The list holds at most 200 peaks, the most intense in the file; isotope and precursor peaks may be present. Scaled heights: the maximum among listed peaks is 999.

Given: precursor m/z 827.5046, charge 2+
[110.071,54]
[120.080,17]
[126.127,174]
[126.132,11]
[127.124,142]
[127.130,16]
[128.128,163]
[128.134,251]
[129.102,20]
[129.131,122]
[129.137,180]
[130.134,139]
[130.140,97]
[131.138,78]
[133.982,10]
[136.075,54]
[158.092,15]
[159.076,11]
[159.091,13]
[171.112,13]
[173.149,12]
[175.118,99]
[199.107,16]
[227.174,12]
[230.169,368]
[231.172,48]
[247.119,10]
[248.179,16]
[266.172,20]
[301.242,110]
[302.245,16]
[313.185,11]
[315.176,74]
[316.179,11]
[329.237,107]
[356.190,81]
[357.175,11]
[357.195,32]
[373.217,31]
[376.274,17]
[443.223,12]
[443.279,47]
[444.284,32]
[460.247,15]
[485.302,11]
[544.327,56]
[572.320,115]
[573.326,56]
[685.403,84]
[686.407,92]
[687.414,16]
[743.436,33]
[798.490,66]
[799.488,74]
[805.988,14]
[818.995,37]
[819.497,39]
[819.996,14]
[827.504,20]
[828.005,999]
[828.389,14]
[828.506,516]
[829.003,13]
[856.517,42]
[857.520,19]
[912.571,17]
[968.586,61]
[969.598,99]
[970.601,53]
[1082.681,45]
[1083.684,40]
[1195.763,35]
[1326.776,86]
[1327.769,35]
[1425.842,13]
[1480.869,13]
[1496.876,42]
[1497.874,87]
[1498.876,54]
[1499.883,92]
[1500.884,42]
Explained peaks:
175.118,y1 +R
373.217,y3 +PT
460.247,y4 +S
686.407,y6 +IL
743.436,y7 +G
856.517,y8 +L
969.598,y9 +L
485.302,y9++
1082.681,y10 +L
329.237,b1 +(tmt)-V
443.279,b2 +N
572.320,b3 +E
685.403,b4 +L
798.490,b5 +L
968.586,b7 +LG
158.092,y1-NH3
356.190,y3-NH3
443.223,y4-NH3
301.242,a1
544.327,a3
818.995,precursor-NH3++
827.504,precursor++
171.112,internal-LG
199.107,internal-PT
227.174,internal-LL
357.175,internal-NEL
230.169,whole tag
126.127,tag reporter
126.132,tag reporter
127.124,tag reporter
127.130,tag reporter
128.128,tag reporter
128.134,tag reporter
129.131,tag reporter
129.137,tag reporter
130.134,tag reporter
130.140,tag reporter
131.138,tag reporter
231.172,whole tag isotope
302.245,a1 isotope
357.195,y3-NH3 isotope
573.326,b3 isotope
687.414,y6 isotope
819.497,precursor-NH3++ isotope
819.996,precursor-NH3++ 2nd isotope
857.520,y8 isotope
970.601,y9 isotope
1083.684,y10 isotope
Top hit: (tmt)-VNELLLGILSPTR
P(correct): 0.99
PTMs: a TMT 6/10/11-plex tag on the N-terminus
Formula: C72[13C]4H133N18[15N]O21
Precursor error: -4.9 ppm
Intensity explained: 57%
Bond coverage: 10 of 12
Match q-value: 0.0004
Protein: Protein zer-1 homolog (Zer1, Q80ZJ6)
Taxon: Mus musculus

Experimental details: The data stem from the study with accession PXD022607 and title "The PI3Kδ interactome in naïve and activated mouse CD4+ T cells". The sample comes from Mus musculus. Protein digestion was performed with trypsin. Instrument = Q Exactive Plus; fragmentation = HCD.